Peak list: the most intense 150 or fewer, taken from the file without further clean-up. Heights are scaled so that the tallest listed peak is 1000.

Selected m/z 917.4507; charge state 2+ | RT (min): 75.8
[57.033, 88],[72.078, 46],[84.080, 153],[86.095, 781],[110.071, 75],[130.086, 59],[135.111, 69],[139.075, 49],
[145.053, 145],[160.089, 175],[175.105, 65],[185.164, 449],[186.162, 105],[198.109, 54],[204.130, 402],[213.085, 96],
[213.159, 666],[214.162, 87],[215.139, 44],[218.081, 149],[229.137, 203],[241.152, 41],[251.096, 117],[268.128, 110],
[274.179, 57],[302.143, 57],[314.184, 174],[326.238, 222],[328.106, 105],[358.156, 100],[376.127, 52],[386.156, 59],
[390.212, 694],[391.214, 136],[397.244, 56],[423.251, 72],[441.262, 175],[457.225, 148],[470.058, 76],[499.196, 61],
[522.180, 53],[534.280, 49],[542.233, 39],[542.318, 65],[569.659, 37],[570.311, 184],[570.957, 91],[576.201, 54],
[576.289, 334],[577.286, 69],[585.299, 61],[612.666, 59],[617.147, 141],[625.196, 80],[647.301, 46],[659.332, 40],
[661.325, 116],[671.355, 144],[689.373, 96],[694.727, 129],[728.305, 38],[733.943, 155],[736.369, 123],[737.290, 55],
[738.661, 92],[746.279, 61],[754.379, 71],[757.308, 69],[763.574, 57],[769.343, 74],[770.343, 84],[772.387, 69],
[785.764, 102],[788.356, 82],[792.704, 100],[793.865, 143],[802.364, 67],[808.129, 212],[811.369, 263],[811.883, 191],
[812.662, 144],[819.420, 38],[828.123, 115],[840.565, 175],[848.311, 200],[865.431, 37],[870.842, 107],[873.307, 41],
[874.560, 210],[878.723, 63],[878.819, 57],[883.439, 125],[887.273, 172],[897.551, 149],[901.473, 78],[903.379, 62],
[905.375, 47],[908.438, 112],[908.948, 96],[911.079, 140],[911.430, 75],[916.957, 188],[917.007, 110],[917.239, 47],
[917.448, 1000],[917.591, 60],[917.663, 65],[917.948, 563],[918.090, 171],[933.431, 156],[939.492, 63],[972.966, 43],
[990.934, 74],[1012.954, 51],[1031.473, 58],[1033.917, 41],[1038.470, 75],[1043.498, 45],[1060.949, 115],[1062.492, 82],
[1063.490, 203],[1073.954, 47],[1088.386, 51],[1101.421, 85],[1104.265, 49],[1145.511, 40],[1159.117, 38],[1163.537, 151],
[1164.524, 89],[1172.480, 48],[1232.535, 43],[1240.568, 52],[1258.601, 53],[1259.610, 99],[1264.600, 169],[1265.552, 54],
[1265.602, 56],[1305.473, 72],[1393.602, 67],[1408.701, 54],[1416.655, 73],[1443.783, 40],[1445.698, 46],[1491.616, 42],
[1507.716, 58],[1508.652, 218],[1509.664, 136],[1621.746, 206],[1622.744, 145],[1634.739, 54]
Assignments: 204.130: y2 +GK; 390.212: y3 +W; 576.289: y4 +W; 689.373: y5 +L; 933.431: y7 +DE; 1062.492: y8 +E; 1163.537: y9 +T; 1264.600: y10 +T; 1393.602: y11 +E; 1508.652: y12 +D; 1621.746: y13 +I; 811.369: y13++; 213.159: b2 +IV; 326.238: b3 +I; 441.262: b4 +D; 570.311: b5 +E; 671.355: b6 +T; 1145.511: b10; 1258.601: b11 +L; 130.086: y1-NH3; 1491.616: y12-NH3; 802.364: y13-H2O++; 423.251: b4-H2O; 883.439: b8-H2O; 1240.568: b11-H2O; 185.164: a2; 542.318: a5; 908.438: precursor-H2O++; 917.448: precursor++; 358.156: IDE internal; 457.225: VIDE internal; 72.078: imm V; 84.080: imm K-NH3; 86.095: imm L/I; 214.162: b2 M+1; 391.214: y3 M+1; 908.948: precursor-H2O++ M+1; 917.948: precursor++ M+1; 1265.602: y10 M+1; 1509.664: y12 M+1; 1622.744: y13 M+1
Likeliest peptide: IVIDETTEDELWWGK
Match probability: 0.99
Monoisotopic mass: 1832.8832 Da
Precursor error: +2.0 ppm
Matched intensity: 48%
Bonds covered: 11 of 14
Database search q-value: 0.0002
Neutral mass: 1832.887 Da
Order taken from the database: I1-V2, D9-E10, G14-K15

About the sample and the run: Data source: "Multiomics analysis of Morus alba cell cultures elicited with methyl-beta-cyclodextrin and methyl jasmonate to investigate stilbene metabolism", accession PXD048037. Source species: Morus alba. Sample conditions: material: suspension culture cells; extract: total protein, phenol extraction, tryptic digest; time: 72 h. Digestion of the proteins employed trypsin. Spectra were recorded on 6550 iFunnel Q-TOF LC/MS using CID fragmentation.